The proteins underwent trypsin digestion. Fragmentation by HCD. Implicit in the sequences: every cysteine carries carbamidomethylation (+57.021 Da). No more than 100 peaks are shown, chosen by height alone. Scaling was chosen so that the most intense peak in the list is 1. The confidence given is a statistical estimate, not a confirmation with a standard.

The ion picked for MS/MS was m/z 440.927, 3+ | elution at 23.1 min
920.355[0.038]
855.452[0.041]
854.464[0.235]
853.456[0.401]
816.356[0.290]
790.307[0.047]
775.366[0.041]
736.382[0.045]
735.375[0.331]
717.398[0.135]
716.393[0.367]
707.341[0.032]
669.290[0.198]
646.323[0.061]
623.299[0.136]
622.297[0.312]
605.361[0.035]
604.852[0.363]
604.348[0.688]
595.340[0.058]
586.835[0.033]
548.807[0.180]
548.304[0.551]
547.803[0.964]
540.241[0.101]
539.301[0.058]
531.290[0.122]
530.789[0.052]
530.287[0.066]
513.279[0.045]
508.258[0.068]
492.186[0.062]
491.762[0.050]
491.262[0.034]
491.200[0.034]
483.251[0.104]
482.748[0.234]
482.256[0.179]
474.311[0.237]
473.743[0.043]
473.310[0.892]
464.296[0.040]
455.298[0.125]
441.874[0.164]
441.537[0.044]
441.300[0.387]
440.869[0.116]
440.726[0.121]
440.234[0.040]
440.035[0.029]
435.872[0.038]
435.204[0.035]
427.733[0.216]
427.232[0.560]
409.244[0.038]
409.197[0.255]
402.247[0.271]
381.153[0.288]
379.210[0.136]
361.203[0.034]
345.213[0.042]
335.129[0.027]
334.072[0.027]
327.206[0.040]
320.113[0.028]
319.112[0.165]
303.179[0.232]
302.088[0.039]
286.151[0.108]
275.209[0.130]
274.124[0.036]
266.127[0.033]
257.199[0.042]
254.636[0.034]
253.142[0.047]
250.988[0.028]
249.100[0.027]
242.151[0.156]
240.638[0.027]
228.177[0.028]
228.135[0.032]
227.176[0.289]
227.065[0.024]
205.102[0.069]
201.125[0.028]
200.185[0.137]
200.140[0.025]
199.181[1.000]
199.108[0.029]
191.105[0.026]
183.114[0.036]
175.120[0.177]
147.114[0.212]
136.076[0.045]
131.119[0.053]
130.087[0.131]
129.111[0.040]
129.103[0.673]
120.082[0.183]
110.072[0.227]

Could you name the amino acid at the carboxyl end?
It is lysine (K).

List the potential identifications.
LLLQHGADPTKK
Match probability: 99%

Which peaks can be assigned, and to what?
  110.072 H immonium
  129.103 y1-H2O
  130.087 y1-NH3
  147.114 y1
  199.108 int. PT
  199.181 a2
  200.185 a2 iso1
  227.176 b2
  228.177 b2 iso1
  242.151 int. LQ
  257.199 y2-H2O
  266.127 int. QH
  275.209 y2
  327.206 int. PTK
  379.210 int. LQH
  381.153 int. HGAD
  427.232 y8^2
  427.733 y8^2 iso1
  455.298 y4-H2O
  473.310 y4
  474.311 y4 iso1
  482.256 y9-H2O^2
  482.748 y9-NH3^2
  483.251 y9-NH3^2 iso1
  491.262 y9^2
  547.803 y10^2
  548.304 y10^2 iso1
  548.807 y10^2 iso2
  595.340 y11-H2O^2
  604.348 y11^2
  604.852 y11^2 iso1
  716.393 y7
  717.398 y7 iso1
  853.456 y8
  854.464 y8 iso1

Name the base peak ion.
m/z 199.181 is labelled a2, which refers to the first 2 residues (LL), charge 1+, minus CO.